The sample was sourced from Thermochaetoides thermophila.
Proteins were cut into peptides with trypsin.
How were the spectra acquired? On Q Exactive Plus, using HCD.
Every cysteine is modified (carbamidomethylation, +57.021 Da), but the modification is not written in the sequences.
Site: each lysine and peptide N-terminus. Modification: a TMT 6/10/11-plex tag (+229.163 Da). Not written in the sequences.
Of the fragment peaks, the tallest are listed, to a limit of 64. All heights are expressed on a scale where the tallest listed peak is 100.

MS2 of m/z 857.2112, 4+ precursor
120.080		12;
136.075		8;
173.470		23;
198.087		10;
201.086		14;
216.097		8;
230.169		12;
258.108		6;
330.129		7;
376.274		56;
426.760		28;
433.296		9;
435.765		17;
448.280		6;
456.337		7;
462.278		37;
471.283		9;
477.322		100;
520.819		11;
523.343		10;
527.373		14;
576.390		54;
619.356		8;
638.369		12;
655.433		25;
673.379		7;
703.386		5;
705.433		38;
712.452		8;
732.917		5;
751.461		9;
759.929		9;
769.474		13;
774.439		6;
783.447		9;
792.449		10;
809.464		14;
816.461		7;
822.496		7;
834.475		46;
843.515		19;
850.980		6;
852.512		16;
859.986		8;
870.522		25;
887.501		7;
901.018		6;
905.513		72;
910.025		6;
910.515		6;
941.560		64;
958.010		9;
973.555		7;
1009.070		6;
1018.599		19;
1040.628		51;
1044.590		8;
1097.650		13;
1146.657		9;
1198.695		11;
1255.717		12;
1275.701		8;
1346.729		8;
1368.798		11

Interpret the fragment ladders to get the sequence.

For precursor m/z 857.2112 and charge 4+: neutral mass 3424.816 Da.

y series, read from the C-terminus, starting from water plus a proton (19.018):
y1 376.274: +357.256 = K(+229.16)
y2 477.322: +101.048 = T
y3 576.390: +99.068 = V
y4 705.433: +129.043 = E
y5 834.475: +129.042 = E
y6 905.513: +71.038 = A
y7 1018.599: +113.086 = L/I
y8 1146.657: +128.058 = Q
y9 1275.701: +129.044 = E
y10 1346.729: +71.028 = A
The gap from the last y ion to the whole peptide (MH+) is 2079.09, which corresponds to a gap, not read here

For the b series, read from the N-terminus and start from a proton (1.007):
b2 456.337: +455.330 = tentatively L/I + L/I, after taking off the terminal +229.16
b3 527.373: +71.036 = A
b4 655.433: +128.060 = Q
b5 712.452: +57.019 = G
b6 769.474: +57.022 = G
b7 870.522: +101.048 = T
b8 941.560: +71.038 = A
b9 1040.628: +99.068 = V
b10 1097.650: +57.022 = G
b11 1198.695: +101.045 = T
b12 1255.717: +57.022 = G
b13 1368.798: +113.081 = L/I

Across the two ladders, b 1368.798 to the complement of y 1346.729: 711.30 = a gap, not read here

These steps get as far as [455.330]AQGGTAVGTGL[711.30]AEQLAEEVTK, leaving the gaps open. Any L could be I.

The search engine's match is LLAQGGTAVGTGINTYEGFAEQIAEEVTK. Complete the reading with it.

(+229.16)-LL weighs 455.331, for the gap of 455.330.
NTYEGF weighs 711.286, for the gap of 711.30.
Whole peptide: calculated 3424.813 Da, measured 3424.816.

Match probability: 99%
Ion assignments:
imm F	120.08
imm Y	136.08
int. NT-H2O	198.09
int. AE	201.09
int. NT	216.10
tag ion	230.17
int. EQ	258.11
int. AEE	330.13
y1+	376.27
b2+	456.34
y2+	477.32
b3+	527.37
y3+	576.39
b4+	655.43
y4+	705.43
b5+	712.45
b6-H2O+	751.46
b6+	769.47
y5-H2O+	816.46
y5+	834.48
b7-H2O+	852.51
b7+	870.52
y6-H2O+	887.50
y6+	905.51
b8+	941.56
y7+	1018.60
b9+	1040.63
b10+	1097.65
y8+	1146.66
b11+	1198.70
b12+	1255.72
y9+	1275.70
y10+	1346.73
b13+	1368.80